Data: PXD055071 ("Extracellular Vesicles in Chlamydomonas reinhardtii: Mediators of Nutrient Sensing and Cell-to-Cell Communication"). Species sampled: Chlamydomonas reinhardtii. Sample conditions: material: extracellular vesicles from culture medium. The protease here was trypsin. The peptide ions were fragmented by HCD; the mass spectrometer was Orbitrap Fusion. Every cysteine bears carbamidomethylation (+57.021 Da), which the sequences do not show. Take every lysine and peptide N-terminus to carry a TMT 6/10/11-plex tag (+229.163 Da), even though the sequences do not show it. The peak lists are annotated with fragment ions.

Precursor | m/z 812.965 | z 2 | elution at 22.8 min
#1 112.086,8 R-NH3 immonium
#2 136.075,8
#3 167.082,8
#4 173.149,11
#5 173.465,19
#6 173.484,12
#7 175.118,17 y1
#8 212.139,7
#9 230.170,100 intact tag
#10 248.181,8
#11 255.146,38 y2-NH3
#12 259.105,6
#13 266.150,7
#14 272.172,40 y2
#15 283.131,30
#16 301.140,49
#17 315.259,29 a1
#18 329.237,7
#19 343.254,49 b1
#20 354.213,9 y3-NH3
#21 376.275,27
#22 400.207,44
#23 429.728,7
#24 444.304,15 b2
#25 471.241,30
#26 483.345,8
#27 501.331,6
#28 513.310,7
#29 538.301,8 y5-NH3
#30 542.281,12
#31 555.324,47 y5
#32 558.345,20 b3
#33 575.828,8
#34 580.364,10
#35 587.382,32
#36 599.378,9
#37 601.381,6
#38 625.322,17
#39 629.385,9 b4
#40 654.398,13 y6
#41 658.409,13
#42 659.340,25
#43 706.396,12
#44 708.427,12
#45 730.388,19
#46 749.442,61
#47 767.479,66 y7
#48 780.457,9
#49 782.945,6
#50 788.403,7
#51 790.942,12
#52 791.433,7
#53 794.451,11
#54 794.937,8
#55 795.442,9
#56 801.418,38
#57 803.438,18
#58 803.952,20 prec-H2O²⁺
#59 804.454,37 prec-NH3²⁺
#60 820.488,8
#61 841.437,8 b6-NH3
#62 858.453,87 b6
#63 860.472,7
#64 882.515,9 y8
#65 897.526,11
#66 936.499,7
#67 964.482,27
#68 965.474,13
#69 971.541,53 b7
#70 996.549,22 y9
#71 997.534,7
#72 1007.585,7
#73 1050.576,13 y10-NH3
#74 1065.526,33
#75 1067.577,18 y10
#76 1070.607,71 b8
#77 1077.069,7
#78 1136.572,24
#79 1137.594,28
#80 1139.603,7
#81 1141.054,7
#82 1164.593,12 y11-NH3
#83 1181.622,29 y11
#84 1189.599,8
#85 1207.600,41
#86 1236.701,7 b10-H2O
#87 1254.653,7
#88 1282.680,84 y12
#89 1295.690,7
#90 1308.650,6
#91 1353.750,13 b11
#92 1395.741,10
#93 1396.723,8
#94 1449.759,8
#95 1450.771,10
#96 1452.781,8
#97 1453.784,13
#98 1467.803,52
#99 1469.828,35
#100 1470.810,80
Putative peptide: ITNANDIVPSVPR
Match probability: 99%
Modified residues: only the fixed ones | Calculated monoisotopic mass: 1623.9147 Da | Bond coverage: 10 of 12 | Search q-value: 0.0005 | Protein: Fungal lipase-type domain-containing protein (CHLRE_01g002400v5, A0A2K3E4U8) | Taxon: Chlamydomonas reinhardtii | Measured neutral mass: 1623.915 Da | Stretches of unproven order: P9-V11